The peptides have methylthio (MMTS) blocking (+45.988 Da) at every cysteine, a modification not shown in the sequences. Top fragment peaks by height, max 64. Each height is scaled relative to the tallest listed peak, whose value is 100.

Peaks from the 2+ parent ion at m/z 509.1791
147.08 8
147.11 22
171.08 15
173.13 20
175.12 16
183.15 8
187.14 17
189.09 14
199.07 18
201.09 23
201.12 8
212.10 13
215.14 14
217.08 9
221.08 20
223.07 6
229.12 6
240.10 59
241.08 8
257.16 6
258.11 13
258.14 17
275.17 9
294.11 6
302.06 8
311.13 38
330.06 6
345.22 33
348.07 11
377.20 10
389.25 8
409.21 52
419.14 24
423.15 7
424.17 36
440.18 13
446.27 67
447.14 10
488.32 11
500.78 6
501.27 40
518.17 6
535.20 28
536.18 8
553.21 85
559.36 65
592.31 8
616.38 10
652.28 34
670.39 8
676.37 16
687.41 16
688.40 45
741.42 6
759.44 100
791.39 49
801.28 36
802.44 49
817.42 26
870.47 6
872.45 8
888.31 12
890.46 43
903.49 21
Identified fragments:
m/z 147.11: y1+
m/z 275.17: y2+
m/z 424.17: y3+
m/z 553.21: y4+
m/z 652.28: y5+
m/z 801.28: y6+
m/z 888.31: y7+
m/z 217.08: b2+
m/z 257.16: y2-H2O+
m/z 258.14: y2-NH3+
m/z 535.20: y4-H2O+
m/z 536.18: y4-NH3+
m/z 199.07: b2-H2O+
m/z 348.07: b3-H2O+
m/z 447.14: b4-H2O+
m/z 189.09: a2+
Suggested sequence: ESCVECQK
Confidence in the match: almost certain
Alternatives: nothing close
Modifications: only the fixed ones | Theoretical neutral mass: 1016.3435 Da | Error: +0.1 ppm | Measured neutral mass: 1016.344 Da | Residues the ladder does not order: none
Probable second peptide in the scan: LTDAQVLTR (2+, m/z 508.79): y1+ 175.12, b2+ 215.14, y3+ 389.25, y4+ 488.32, y5+ 616.38, y6+ 687.41, y7+ 802.44, y8+ 903.49

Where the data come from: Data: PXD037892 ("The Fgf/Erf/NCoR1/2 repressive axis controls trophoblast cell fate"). The sample was taken from Mus musculus. The sample: strain: TSGFP trophoblast stem cell line; material: trophoblast stem cells; genotype: Tbl1x-3xFlag overexpression; treatment: PD0325901; dose: 3 µM; extract: anti-FLAG co-immunoprecipitation of nuclear extract, on-bead digest; method: Orbitrap Fusion Lumos. Protein cleavage by trypsin. Precursor fragmentation: HCD.